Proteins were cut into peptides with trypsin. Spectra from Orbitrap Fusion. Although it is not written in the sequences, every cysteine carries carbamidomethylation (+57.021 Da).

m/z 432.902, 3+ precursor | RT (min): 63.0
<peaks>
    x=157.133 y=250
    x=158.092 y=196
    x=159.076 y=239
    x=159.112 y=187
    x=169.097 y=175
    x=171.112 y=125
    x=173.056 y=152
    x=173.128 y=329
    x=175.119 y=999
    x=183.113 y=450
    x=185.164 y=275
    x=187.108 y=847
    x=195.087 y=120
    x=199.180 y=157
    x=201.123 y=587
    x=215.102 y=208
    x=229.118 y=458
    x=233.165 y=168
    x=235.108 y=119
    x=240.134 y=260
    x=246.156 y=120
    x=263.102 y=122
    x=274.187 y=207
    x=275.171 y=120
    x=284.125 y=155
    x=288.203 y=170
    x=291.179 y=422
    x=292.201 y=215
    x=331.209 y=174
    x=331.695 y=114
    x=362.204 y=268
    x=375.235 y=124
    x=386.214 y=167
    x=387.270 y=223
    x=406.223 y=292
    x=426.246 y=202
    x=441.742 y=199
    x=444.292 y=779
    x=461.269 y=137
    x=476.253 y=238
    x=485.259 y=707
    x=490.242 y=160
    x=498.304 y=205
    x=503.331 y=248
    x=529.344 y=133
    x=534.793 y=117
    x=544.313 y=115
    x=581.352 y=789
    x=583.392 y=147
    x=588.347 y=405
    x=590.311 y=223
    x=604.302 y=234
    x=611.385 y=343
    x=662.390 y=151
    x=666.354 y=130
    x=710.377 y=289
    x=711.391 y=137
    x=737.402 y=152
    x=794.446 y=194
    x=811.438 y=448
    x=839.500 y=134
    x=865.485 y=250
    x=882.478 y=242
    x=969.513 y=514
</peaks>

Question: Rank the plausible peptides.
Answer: LDVSATEHGVIR
Estimated confidence: 99%

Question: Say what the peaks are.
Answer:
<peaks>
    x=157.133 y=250 ?
    x=158.092 y=196 y1-NH3+
    x=159.076 y=239 int SA
    x=159.112 y=187 int VS-CO
    x=169.097 y=175 int VS-H2O
    x=171.112 y=125 ?
    x=173.056 y=152 ?
    x=173.128 y=329 ?
    x=175.119 y=999 y1+
    x=183.113 y=450 ?
    x=185.164 y=275 ?
    x=187.108 y=847 int VS
    x=195.087 y=120 int HG
    x=199.180 y=157 ?
    x=201.123 y=587 a2+
    x=215.102 y=208 int DV
    x=229.118 y=458 b2+
    x=233.165 y=168 ?
    x=235.108 y=119 ?
    x=240.134 y=260 ?
    x=246.156 y=120 ?
    x=263.102 y=122 ?
    x=274.187 y=207 ?
    x=275.171 y=120 ?
    x=284.125 y=155 ?
    x=288.203 y=170 y2+
    x=291.179 y=422 y5++
    x=292.201 y=215 ?
    x=331.209 y=174 ?
    x=331.695 y=114 ?
    x=362.204 y=268 ?
    x=375.235 y=124 ?
    x=386.214 y=167 ?
    x=387.270 y=223 y3+
    x=406.223 y=292 y7++
    x=426.246 y=202 ?
    x=441.742 y=199 y8++
    x=444.292 y=779 y4+
    x=461.269 y=137 ?
    x=476.253 y=238 y9-H2O++
    x=485.259 y=707 y9++
    x=490.242 y=160 ?
    x=498.304 y=205 ?
    x=503.331 y=248 ?
    x=529.344 y=133 ?
    x=534.793 y=117 y10++
    x=544.313 y=115 ?
    x=581.352 y=789 y5+
    x=583.392 y=147 ?
    x=588.347 y=405 ?
    x=590.311 y=223 ?
    x=604.302 y=234 ?
    x=611.385 y=343 ?
    x=662.390 y=151 ?
    x=666.354 y=130 ?
    x=710.377 y=289 ?
    x=711.391 y=137 ?
    x=737.402 y=152 ?
    x=794.446 y=194 ?
    x=811.438 y=448 y7+
    x=839.500 y=134 ?
    x=865.485 y=250 ?
    x=882.478 y=242 y8+
    x=969.513 y=514 y9+
</peaks>

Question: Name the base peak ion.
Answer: For m/z 175.119, the assignment is y1+: the last residue (R), charge 1+.

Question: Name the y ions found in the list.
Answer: y1, y2, y3, y4, y5, y7, y8, y9 and y10.

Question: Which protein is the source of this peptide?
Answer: Aspartate carbamoyltransferase catalytic subunit (SPO0286, Q5LX76, Ruegeria pomeroyi), residues 4 to 15.